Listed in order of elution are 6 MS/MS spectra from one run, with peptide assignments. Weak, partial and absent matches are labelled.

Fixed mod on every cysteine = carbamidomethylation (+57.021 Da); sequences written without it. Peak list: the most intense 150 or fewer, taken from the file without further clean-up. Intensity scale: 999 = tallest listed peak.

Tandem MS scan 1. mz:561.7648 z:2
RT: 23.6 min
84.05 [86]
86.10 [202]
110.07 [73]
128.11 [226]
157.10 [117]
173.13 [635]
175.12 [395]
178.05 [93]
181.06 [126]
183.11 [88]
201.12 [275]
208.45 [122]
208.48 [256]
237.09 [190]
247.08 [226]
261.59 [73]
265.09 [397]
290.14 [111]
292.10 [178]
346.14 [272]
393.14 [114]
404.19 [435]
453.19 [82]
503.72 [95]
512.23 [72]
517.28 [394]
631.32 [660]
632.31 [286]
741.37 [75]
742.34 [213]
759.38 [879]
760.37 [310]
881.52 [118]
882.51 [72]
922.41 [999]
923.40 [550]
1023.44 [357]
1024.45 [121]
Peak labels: no ion series assigned
Top candidate: unidentified

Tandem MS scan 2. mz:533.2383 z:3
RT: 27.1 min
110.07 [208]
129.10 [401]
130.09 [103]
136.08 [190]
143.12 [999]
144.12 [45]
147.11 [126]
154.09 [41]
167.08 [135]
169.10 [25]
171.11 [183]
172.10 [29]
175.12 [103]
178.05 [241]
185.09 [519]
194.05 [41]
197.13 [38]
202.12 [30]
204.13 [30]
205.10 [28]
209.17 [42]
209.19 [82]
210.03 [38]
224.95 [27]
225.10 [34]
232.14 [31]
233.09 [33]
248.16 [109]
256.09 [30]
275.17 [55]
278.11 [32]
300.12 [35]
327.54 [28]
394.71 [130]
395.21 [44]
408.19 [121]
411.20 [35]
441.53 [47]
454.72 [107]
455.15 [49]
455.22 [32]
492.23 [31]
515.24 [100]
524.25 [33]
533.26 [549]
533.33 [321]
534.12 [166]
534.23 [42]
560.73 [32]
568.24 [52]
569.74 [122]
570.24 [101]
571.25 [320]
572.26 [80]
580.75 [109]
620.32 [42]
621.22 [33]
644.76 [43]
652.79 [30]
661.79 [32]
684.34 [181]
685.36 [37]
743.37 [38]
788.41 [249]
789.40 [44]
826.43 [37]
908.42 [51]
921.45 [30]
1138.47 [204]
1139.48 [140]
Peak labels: no ion series assigned
Top candidate: unidentified

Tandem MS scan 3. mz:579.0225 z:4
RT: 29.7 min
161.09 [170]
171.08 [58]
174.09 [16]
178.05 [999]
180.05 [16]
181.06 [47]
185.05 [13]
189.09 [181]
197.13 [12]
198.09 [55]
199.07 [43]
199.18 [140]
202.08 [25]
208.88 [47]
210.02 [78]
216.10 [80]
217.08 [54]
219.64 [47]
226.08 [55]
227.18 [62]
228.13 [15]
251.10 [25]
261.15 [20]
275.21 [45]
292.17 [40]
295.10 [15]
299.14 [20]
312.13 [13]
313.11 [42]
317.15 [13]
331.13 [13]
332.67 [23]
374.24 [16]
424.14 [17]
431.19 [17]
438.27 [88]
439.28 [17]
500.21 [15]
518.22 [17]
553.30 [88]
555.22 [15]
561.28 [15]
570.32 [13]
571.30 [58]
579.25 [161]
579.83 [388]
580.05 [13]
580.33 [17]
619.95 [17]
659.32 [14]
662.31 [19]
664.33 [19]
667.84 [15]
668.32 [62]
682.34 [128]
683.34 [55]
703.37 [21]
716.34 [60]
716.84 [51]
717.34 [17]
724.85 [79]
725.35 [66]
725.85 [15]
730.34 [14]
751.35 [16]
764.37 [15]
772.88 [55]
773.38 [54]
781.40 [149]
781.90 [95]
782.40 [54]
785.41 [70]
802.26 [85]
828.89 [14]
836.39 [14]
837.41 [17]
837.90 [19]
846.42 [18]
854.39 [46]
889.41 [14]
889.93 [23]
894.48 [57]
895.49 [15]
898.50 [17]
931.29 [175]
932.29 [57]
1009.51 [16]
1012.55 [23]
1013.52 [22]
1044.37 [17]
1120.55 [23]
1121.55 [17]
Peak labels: no ion series assigned
Top candidate: not identified

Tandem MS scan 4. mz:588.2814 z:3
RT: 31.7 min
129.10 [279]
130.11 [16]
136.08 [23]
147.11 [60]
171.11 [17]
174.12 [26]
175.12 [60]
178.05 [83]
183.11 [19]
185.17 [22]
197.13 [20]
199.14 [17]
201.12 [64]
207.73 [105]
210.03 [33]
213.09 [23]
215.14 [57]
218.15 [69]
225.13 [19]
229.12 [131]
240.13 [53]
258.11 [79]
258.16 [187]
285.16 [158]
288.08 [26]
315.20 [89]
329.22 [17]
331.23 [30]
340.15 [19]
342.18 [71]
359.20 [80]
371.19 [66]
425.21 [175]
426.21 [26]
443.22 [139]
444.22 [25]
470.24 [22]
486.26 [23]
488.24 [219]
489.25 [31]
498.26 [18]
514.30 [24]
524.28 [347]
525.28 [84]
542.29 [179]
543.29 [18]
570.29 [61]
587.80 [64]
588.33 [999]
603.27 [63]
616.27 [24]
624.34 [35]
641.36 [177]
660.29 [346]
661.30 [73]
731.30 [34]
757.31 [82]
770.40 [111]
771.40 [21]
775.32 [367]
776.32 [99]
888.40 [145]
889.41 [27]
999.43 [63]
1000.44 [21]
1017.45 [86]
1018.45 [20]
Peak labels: no ion series assigned
Top candidate: unknown

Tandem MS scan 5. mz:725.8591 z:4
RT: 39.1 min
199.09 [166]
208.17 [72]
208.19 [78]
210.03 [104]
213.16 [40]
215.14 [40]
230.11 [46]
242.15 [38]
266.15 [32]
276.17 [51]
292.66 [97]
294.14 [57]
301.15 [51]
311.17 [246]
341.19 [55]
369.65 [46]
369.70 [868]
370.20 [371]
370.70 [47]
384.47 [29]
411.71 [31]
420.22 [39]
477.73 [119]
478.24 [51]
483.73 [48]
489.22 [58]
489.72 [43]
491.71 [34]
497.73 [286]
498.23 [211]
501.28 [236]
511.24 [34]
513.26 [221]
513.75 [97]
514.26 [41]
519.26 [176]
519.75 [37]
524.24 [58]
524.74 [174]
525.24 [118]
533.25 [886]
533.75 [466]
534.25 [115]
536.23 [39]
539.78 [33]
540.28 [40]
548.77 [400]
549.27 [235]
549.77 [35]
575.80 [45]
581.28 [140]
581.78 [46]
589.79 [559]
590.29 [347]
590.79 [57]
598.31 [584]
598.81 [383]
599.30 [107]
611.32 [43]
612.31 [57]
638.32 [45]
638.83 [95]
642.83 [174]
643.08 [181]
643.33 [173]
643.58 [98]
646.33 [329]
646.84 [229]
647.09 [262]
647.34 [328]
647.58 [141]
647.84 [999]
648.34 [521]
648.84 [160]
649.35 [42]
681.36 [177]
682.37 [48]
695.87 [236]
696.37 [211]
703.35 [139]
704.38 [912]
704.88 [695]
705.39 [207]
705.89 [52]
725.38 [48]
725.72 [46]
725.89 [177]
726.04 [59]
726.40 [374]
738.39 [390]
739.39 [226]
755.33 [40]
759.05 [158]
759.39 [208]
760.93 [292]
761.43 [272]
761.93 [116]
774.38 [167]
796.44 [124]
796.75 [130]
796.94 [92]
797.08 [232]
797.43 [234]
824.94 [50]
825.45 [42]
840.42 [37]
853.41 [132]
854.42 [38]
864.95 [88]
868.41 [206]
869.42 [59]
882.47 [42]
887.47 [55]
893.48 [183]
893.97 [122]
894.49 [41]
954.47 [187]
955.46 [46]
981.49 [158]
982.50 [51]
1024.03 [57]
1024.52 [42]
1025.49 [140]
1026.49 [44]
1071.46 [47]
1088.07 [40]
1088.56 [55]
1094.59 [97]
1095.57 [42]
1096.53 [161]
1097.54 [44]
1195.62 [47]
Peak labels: no ion series assigned
Top candidate: unknown

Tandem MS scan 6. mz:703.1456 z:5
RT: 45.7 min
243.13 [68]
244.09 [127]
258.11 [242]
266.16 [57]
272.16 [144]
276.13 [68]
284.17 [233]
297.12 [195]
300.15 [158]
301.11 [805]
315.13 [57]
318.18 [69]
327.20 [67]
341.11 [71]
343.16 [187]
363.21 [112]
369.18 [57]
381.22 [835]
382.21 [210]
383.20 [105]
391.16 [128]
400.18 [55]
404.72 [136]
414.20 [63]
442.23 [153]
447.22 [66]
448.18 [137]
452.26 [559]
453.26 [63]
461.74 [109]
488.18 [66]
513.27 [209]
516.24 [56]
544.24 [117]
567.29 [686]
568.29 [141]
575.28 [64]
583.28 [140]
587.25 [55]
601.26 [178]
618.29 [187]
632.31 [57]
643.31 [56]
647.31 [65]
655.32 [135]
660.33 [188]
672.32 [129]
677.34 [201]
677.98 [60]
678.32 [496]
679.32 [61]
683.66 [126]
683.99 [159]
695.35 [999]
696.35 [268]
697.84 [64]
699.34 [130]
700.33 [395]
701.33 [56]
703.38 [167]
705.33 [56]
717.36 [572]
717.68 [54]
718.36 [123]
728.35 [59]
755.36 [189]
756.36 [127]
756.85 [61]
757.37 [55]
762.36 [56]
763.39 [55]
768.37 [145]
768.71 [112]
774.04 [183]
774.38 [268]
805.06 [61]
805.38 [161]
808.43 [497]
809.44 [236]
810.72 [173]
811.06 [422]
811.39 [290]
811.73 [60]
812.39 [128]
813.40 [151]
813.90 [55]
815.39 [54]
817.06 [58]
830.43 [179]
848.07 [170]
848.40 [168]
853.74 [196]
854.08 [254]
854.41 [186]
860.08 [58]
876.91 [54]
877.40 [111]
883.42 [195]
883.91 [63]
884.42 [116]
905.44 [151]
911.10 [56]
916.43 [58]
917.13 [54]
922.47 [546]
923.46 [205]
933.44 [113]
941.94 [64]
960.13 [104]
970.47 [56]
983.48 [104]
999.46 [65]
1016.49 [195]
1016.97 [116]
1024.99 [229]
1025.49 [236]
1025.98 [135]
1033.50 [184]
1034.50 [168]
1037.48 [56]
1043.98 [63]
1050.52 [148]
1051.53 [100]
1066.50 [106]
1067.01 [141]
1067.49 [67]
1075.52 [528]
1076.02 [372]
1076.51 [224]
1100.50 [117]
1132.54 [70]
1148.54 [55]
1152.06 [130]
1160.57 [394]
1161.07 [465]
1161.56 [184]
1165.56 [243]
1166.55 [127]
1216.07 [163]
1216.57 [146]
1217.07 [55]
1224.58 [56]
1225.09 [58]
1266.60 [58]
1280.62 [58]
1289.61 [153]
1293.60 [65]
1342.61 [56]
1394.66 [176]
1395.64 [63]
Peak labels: no ion series assigned
Top candidate: no reliable match

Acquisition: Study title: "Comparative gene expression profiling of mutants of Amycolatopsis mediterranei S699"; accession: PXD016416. organism=Amycolatopsis mediterranei S699. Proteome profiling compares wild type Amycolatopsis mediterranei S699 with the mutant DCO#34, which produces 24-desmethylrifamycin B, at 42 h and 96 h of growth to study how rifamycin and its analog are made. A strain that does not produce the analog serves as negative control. Sample conditions: material: cells. Enzymatic digestion was performed using trypsin. For these measurements the instrument was Q Exactive.